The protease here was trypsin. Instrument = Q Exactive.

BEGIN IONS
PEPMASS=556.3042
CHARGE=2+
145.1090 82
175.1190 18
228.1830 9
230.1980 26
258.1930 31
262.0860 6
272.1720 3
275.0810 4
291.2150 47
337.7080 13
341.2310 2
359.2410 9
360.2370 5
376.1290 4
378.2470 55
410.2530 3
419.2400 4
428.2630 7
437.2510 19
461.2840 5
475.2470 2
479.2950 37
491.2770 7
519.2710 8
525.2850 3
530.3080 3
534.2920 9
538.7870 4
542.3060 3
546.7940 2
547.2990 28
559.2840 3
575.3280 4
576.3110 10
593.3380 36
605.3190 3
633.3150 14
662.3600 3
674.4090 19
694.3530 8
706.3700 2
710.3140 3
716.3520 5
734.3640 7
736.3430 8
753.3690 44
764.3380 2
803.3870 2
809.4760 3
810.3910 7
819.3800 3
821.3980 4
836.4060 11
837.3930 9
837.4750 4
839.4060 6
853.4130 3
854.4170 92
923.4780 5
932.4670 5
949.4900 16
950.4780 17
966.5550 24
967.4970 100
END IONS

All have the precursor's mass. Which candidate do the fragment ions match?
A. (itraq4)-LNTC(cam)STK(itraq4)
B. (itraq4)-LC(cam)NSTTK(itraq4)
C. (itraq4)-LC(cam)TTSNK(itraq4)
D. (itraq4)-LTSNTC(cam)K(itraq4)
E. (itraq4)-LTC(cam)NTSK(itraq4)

Answer: E

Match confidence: confident, 99%
Peaks accounted for:
145.11  intact tag
230.20  a(1)+
258.19  b(1)+
262.09  int. TC(cam)
275.08  int. C(cam)N
291.22  y(1)+
341.23  b(2)-H2O+
359.24  b(2)+
360.24  y(2)-H2O+
376.13  int. TC(cam)N
378.25  y(2)+
461.28  y(3)-H2O+
479.30  y(3)+
491.28  a(3)+
519.27  b(3)+
547.30  parent-H2O++
575.33  y(4)-H2O+
576.31  y(4)-NH3+
593.34  y(4)+
605.32  a(4)+
633.32  b(4)+
706.37  a(5)+
716.35  b(5)-H2O+
734.36  b(5)+
736.34  y(5)-NH3+
753.37  y(5)+
803.39  b(6)-H2O+
821.40  b(6)+
836.41  y(6)-H2O+
837.39  y(6)-NH3+
854.42  y(6)+